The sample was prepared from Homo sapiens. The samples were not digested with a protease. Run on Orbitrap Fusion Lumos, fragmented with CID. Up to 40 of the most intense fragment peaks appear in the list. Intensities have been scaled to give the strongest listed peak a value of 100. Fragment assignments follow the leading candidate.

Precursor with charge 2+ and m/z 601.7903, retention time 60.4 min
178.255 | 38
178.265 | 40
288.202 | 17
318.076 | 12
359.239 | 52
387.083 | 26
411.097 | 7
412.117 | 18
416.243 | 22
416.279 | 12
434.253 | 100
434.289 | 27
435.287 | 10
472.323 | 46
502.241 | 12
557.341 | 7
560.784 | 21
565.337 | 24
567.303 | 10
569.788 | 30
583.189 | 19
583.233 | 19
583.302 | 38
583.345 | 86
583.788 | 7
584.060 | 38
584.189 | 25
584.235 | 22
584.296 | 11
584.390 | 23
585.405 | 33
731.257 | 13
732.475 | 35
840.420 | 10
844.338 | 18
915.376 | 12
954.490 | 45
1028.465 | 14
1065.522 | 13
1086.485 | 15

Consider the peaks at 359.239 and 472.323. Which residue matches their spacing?
It works out to 113.084, which fits leucine or isoleucine (L/I) (residue mass 113.084).

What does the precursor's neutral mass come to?
First m/z − 1.00728, then × 2: 1201.566 Da.

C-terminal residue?
Arginine (R).

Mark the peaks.
ion	m/z
y2	288.20
y3	359.24
y4	472.32
b5	584.19
b6	731.26
b7	844.34
b8	915.38
b9	1028.47

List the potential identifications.
MAYDCFIAIR (95%)

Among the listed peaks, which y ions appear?
y2, y3 and y4.